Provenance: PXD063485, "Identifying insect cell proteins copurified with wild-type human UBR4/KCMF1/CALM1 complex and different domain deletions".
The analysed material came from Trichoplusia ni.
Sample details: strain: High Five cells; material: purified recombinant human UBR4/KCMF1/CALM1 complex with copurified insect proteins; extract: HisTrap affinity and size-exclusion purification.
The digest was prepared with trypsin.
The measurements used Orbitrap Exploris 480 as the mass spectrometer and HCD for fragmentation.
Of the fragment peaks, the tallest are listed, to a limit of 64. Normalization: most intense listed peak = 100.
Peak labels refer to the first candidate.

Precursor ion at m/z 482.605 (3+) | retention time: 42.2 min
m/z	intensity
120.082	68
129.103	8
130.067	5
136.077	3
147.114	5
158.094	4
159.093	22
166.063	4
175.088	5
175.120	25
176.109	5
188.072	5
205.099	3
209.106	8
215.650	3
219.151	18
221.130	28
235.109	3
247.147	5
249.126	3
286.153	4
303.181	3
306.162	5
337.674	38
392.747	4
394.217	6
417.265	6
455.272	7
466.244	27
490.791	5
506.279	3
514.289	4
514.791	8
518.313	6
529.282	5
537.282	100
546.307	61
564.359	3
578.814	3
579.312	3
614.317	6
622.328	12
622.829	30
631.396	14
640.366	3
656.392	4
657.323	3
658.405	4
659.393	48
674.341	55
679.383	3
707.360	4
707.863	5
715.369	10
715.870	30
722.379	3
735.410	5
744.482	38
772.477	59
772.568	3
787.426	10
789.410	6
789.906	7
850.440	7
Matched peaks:
  175.12 y1 +R
  303.18 y2 +Q
  466.24 y3 +Y
  537.28 y4 +A
  674.34 y5 +H
  337.67 y5++
  787.43 y6 +L
  394.22 y6++
  417.27 b3 +RFL
  546.31 b4 +E
  659.39 b5 +I
  772.48 b6 +L
  455.27 b7++ +H
  490.79 b8++ +A
  158.09 y1-NH3
  286.15 y2-NH3
  506.28 y8-H2O++
  529.28 b4-NH3
  518.31 a4
  631.40 a5
  744.48 a6
  209.11 internal HA
  235.11 internal AY
  120.08 imm(F)
  136.08 imm(Y)
Ranking:
  RFLEILHAYQR 0.99
Formula: C67H104N20O16
Calculated monoisotopic mass: 1444.7939 Da
Matched intensity: 67%
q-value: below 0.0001